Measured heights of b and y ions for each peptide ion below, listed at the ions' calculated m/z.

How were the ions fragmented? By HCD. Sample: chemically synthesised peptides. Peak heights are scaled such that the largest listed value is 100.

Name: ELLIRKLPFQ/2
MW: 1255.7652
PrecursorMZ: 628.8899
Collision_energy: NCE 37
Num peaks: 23
147.076 26 y1
243.134 72 b2
294.145 23 y2
356.218 20 b3
391.198 58 y3
433.795 17 b7^2+
451.285 5 y7^2+
469.302 3 b4
482.321 12 b8^2+
504.282 6 y4
507.827 8 y8^2+
555.855 8 b9^2+
564.369 9 y9^2+
625.403 24 b5
632.377 4 y5
753.498 87 b6
788.478 20 y6
866.582 100 b7
901.562 34 y7
963.635 2 b8
1014.646 51 y8
1110.703 12 b9
1127.730 3 y9

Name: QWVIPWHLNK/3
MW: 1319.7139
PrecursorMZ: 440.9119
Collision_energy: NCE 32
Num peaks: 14
147.113 15 y1
256.153 23 y4^2+
261.156 22 y2
315.145 2 b2
349.193 5 y5^2+
374.240 24 y3
397.719 100 y6^2+
414.214 5 b3
454.261 7 y7^2+
511.299 44 y4
587.811 4 b9^2+
697.378 25 y5
794.431 54 y6
907.515 4 y7

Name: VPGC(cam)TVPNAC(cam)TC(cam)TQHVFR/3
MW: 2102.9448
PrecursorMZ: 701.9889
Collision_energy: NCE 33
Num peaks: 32
175.119 10 y1
197.128 6 b2
254.150 4 b3
279.661 3 y4^2+
322.187 20 y2
394.214 1 y6^2+
414.181 4 b4
421.256 14 y3
474.229 5 y7^2+
515.228 24 b5
524.753 7 y8^2+
558.315 21 y4
604.769 4 y9^2+
614.297 23 b6
640.287 8 y10^2+
686.373 12 y5
697.309 13 y11^2+
745.835 100 y12^2+
787.421 24 y6
795.369 9 y13^2+
825.392 10 b8
845.893 2 y14^2+
896.429 7 b9
925.908 2 y15^2+
947.452 27 y7
954.419 7 y16^2+
1002.945 2 y17^2+
1048.499 35 y8
1208.530 19 y9
1279.567 11 y10
1393.610 6 y11
1490.663 21 y12

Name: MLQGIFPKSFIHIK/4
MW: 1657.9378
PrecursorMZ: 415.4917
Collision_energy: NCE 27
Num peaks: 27
147.113 16 y1
199.132 3 y3^2+
245.132 21 b2
260.197 17 y2
323.868 10 y8^3+
329.208 2 y5^2+
372.724 6 y6^2+
372.890 11 y9^3+
397.256 18 y3
410.585 1 y10^3+
429.592 3 y11^3+
430.212 6 b4
436.771 13 y7^2+
472.278 2 y12^3+
485.298 100 y8^2+
509.973 8 y13^3+
510.340 11 y4
543.296 2 b5
558.832 74 y9^2+
615.374 7 y10^2+
643.885 74 y11^2+
657.408 10 y5
707.914 23 y12^2+
744.440 48 y6
872.535 11 y7
969.588 20 y8
1116.656 2 y9

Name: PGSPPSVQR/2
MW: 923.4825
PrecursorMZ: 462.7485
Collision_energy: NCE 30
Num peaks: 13
155.081 33 b2
175.119 9 y1
242.114 38 b3
293.669 10 y5^2+
303.178 3 y2
339.166 4 b4
342.195 100 y6^2+
385.711 6 y7^2+
489.278 9 y4
586.331 60 y5
683.383 65 y6
770.416 24 y7
827.437 55 y8

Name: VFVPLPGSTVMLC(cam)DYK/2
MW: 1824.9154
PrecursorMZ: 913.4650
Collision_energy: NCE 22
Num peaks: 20
247.144 22 b2
310.176 2 y2
346.213 12 b3
443.265 2 b4
556.349 8 b5
585.234 1 y4
635.794 31 y11^2+
692.336 1 y12^2+
698.318 1 y5
740.862 100 y13^2+
790.397 22 y14^2+
829.358 2 y6
928.427 1 y7
1029.474 1 y8
1116.506 1 y9
1173.528 1 y10
1270.581 33 y11
1383.665 2 y12
1480.717 37 y13
1579.786 2 y14

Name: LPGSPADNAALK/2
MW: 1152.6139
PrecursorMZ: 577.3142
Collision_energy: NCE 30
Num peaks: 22
147.113 9 y1
211.144 9 b2
260.197 4 y2
268.166 4 b3
331.234 1 y3
355.198 14 b4
400.219 9 y8^2+
402.271 1 y4
443.735 4 y9^2+
452.250 1 b5
516.314 4 y5
520.772 100 y11^2+
631.341 2 y6
638.314 1 b7
702.378 3 y7
799.431 34 y8
823.394 2 b9
886.463 5 y9
894.432 3 b10
943.484 20 y10
1007.516 1 b11
1040.537 4 y11

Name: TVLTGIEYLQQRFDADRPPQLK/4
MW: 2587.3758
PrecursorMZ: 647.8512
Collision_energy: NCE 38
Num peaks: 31
147.113 17 y1
201.123 100 b2
260.197 7 y2
314.207 8 b3
369.735 7 y6^2+
415.255 2 b4
462.767 9 y8^2+
485.308 3 y4
571.313 2 y14^3+
582.361 20 y5
625.667 5 y15^3+
668.681 6 y16^3+
669.681 2 b17^3+
671.865 6 y11^2+
725.383 5 y18^3+
735.894 14 y12^2+
738.462 24 y6
759.066 3 y19^3+
799.924 25 y13^2+
853.489 2 y7
856.466 33 y14^2+
924.526 19 y8
937.997 58 y15^2+
1002.518 85 y16^2+
1004.018 15 b17^2+
1039.553 4 y9
1052.545 3 b18^2+
1059.061 9 y17^2+
1087.571 41 y18^2+
1138.095 18 y19^2+
1186.621 5 y10

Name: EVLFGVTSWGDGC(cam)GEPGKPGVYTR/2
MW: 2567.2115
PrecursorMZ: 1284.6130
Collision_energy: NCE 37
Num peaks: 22
175.119 17 y1
229.118 46 b2
276.167 8 y2
342.202 16 b3
439.230 11 y3
538.298 4 y4
546.292 8 b5
595.320 8 y5
645.361 3 b6
692.373 100 y6
820.468 7 y7
877.489 6 y8
974.542 94 y9
1103.584 5 y10
1160.606 13 y11
1320.636 5 y12
1377.658 42 y13
1492.685 4 y14
1549.706 24 y15
1735.786 8 y16
1822.818 4 y17
1923.865 6 y18

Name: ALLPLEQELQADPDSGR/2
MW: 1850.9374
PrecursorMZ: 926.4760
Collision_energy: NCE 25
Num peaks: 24
175.119 2 y1
185.128 9 b2
232.140 1 y2
298.213 5 b3
319.172 2 y3
395.265 2 b4
508.349 1 b5
531.252 21 y5
637.392 2 b6
646.279 9 y6
717.316 9 y7
765.451 1 b7
777.873 100 y14^2+
834.415 19 y15^2+
894.493 6 b8
958.459 7 y9
1007.577 4 b9
1087.501 5 y10
1135.636 3 b10
1206.673 5 b11
1215.560 6 y11
1321.700 5 b12
1344.603 5 y12
1554.740 12 y14

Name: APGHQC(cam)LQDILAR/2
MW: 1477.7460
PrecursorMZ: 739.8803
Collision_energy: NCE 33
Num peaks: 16
169.097 18 b2
175.119 100 y1
226.119 5 b3
246.156 22 y2
359.240 27 y3
363.178 43 b4
472.324 83 y4
491.236 20 b5
504.222 5 b9^2+
587.351 19 y5
627.325 18 y10^2+
704.362 6 y12^2+
715.410 26 y6
828.494 23 y7
988.524 56 y8
1116.583 42 y9

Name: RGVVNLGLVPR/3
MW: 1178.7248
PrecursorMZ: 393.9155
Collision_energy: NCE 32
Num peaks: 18
136.589 1 y2^2+
175.119 21 y1
186.124 1 y3^2+
206.637 2 b4^2+
263.658 2 b5^2+
272.172 41 y2
313.198 30 b3
320.200 1 b6^2+
371.240 35 y3
412.267 31 b4
484.324 35 y4
526.310 100 b5
541.346 77 y5
639.394 2 b6
654.430 8 y6
696.415 16 b7
768.473 2 y7
809.499 2 b8

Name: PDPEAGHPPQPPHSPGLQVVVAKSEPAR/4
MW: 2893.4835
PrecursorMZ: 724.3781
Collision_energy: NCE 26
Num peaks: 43
175.119 11 y1
213.087 38 b2
310.140 5 b3
343.209 21 y3
344.193 12 y6^2+
379.711 12 y7^2+
429.246 14 y8^2+
439.182 7 b4
472.251 10 y4
478.780 8 y9^2+
510.219 7 b5
513.736 11 b10^2+
559.283 56 y5
567.241 6 b6
613.964 12 b18^3+
623.683 66 y18^3+
646.987 15 b19^3+
679.318 7 b13^2+
680.010 7 b20^3+
687.378 33 y6
698.720 6 y20^3+
704.300 28 b7
722.834 6 b14^2+
725.922 47 y14^2+
731.071 100 y21^3+
758.416 34 y7
769.438 13 y15^2+
795.764 18 y23^3+
819.443 20 y24^3+
857.484 29 y8
862.458 15 y25^3+
886.494 14 y17^2+
894.809 96 y26^3+
907.465 7 b27^3+
920.442 15 b18^2+
935.021 16 y18^2+
956.552 13 y9
969.977 23 b19^2+
1019.511 13 b20^2+
1026.464 14 b10
1069.045 7 b21^2+
1096.103 17 y21^2+
1104.563 8 b22^2+

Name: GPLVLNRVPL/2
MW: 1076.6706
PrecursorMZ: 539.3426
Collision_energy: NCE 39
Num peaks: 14
132.102 4 y1
155.081 82 b2
229.155 56 y2
268.166 43 b3
328.223 1 y3
375.735 1 b7^2+
480.318 2 b5
484.324 7 y4
598.367 42 y5
711.451 100 y6
750.462 38 b7
810.520 70 y7
849.531 8 b8
923.604 32 y8